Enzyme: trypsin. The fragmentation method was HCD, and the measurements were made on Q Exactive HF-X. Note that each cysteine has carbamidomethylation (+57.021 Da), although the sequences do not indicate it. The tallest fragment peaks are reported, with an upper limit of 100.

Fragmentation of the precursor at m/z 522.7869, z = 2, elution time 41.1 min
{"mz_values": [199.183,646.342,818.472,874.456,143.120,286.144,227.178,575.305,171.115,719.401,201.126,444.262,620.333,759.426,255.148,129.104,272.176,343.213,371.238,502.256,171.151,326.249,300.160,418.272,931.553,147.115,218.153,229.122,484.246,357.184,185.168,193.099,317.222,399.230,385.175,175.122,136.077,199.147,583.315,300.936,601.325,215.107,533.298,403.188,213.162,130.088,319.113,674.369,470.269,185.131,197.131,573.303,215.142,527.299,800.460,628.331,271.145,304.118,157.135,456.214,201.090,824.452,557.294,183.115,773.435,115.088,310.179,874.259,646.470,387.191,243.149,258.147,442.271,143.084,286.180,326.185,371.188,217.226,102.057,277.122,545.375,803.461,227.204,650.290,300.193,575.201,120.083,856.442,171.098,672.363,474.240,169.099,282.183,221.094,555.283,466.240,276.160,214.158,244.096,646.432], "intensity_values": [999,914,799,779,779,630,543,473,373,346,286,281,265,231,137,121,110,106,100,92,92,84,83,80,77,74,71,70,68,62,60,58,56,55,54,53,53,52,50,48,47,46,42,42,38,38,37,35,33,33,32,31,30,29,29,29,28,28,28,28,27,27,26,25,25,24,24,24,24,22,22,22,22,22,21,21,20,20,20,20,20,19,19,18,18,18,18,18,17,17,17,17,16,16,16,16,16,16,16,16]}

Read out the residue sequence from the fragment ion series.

Precursor (2+) at m/z 522.7869: neutral mass 1043.559 Da.

y ladder from the C-terminus, baseline water + proton = 19.018:
y1 175.122: +156.104 = R
y2 272.176: +97.054 = P
y3 343.213: +71.037 = A
y4 444.262: +101.049 = T
y5 575.305: +131.043 = M
y6 646.342: +71.037 = A
y7 759.426: +113.084 = L/I
y8 874.456: +115.030 = D
From the last y ion to the intact peptide (MH+): 170.11 = a gap that fits A + V, or G + L/I (order open)

b series (read from the N-terminus; start 1.007, a proton):
b2 171.115: +170.108 = a gap that fits A + V, or G + L/I (order open)
b3 286.144: +115.029 = D
b4 399.230: +113.086 = L/I
b5 470.269: +71.039 = A

Result: [gap 170.108]DLAMTAPR, incomplete where a mass is shown. L is written for L/I.

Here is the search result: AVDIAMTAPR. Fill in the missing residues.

AV accounts for the 170.108 gap (calc. 170.106).
Peptide mass: 1043.543 Da (calculated).

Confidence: 99%
What each peak is:
  143.12 a2+
  157.14 IA-CO internal
  169.10 AP internal
  171.12 b2+
  175.12 y1+
  185.13 IA internal
  201.13 DI-CO internal
  215.11 VD internal
  229.12 DI internal
  255.15 y2-NH3+
  258.15 a3+
  272.18 y2+
  286.14 b3+
  300.16 DIA internal
  326.19 y3-NH3+
  343.21 y3+
  399.23 b4+
  442.27 a5+
  444.26 y4+
  470.27 b5+
  557.29 y5-H2O+
  575.31 y5+
  628.33 y6-H2O+
  646.34 y6+
  759.43 y7+
  856.44 y8-H2O+
  874.46 y8+